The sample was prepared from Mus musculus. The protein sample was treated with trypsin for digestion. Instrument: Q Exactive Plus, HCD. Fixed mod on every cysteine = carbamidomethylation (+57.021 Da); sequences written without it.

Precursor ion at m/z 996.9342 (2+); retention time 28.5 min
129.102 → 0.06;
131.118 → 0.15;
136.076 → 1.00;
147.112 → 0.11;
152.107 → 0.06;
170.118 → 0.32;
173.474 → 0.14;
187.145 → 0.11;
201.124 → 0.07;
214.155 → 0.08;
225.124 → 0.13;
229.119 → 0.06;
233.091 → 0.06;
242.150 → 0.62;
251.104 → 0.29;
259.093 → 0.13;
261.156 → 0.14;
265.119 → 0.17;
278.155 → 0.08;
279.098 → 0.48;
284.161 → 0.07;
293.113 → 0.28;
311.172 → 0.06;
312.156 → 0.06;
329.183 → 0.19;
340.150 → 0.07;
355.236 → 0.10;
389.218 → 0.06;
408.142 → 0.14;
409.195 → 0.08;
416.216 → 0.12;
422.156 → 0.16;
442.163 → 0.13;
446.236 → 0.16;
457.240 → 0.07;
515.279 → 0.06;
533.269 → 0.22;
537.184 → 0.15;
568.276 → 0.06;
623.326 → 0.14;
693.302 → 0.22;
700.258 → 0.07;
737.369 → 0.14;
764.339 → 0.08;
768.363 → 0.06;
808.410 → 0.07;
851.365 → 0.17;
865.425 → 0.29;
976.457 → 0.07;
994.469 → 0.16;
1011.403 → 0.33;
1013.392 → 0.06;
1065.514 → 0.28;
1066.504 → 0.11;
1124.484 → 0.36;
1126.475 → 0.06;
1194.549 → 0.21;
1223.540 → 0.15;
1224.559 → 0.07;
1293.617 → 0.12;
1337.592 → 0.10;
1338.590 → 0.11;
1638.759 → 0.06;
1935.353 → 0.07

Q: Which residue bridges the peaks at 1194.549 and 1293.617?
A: Here the gap is 99.068, a match for valine (V) with its residue mass of 99.068.

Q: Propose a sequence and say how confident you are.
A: YDYEEVEAEGANK(+86.04)MMK - probable

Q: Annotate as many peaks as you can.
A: 147.112 (y1+) | 278.155 (y2+) | 409.195 (y3+) | 623.326 (y4+) | 737.369 (y5+) | 808.410 (y6+) | 865.425 (y7+) | 994.469 (y8+) | 1065.514 (y9+) | 1194.549 (y10+) | 1293.617 (y11+) | 279.098 (b2+) | 442.163 (b3+) | 129.102 (y1-H2O+) | 976.457 (y8-H2O+) | 251.104 (a2+) | 408.142 (internal DYE) | 422.156 (internal YEE) | 457.240 (internal GANK(+86.04)) | 537.184 (internal DYEE) | 136.076 (immonium Y)

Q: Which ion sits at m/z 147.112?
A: The identity of the m/z 147.112 peak is y1+: the last residue (K), charge 1+.

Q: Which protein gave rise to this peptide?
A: Phosphoglucomutase-1 (Pgm1, Q9D0F9), residues 428 to 443.